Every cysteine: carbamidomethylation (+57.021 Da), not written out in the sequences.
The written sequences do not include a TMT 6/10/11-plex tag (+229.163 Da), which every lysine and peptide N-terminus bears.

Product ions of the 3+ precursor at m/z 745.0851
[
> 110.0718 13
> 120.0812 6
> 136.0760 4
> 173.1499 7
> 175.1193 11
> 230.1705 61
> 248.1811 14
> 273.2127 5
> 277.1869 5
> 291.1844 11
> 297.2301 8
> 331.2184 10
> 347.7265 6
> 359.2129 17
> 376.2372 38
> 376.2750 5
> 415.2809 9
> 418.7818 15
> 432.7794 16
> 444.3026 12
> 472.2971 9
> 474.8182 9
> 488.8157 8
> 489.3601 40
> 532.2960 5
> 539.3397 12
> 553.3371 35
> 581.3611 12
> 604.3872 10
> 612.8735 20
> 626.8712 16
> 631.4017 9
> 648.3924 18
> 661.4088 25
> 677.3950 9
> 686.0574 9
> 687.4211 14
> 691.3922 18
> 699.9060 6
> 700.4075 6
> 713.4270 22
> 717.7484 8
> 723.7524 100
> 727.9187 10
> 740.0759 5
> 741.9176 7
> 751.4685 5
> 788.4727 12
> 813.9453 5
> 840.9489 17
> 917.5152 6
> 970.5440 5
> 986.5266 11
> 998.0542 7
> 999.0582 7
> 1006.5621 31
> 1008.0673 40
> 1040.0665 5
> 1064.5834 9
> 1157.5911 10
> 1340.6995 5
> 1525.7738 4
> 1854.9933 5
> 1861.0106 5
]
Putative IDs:
1. EIKFEFETM(ox)DKL: 99%
Modifications: oxidation on M9
Chemical formula: C94[13C]12H168N17[15N]3O29S
Theoretical neutral mass: 2232.2320 Da
Mass error: +0.6 ppm
Matched intensity: 45%
Bonds covered: 10 of 11
Protein's organism: Synechococcus elongatus
Precursor neutral mass: 2232.233 Da
Stretches of unproven order: K11-L12
Assigned peaks: 723.7524 = p-CH4SO 3+ | 230.1705 = tag ion | 489.3601 = y_2 | 553.3371 = b_5 2+ | 691.3922 = b_7 2+ | 359.2129 = b_1 | 626.8712 = b_6 2+ | 687.4211 = y_4-CH4SO | 788.4727 = y_5-CH4SO | 444.3026 = a_2 | 604.3872 = y_3 | 331.2184 = a_1 | 1064.5834 = y_7-CH4SO | 415.2809 = b_3 2+ | 472.2971 = b_2 | 488.8157 = b_4 2+ | 741.9176 = b_8 2+ | 917.5152 = y_6-CH4SO | 120.0812 = imm(F) | 1340.6995 = y_9-CH4SO

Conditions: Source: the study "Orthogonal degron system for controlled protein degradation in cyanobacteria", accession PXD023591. Organism of origin: Synechococcus elongatus PCC 7942 = FACHB-805. Digested with trypsin.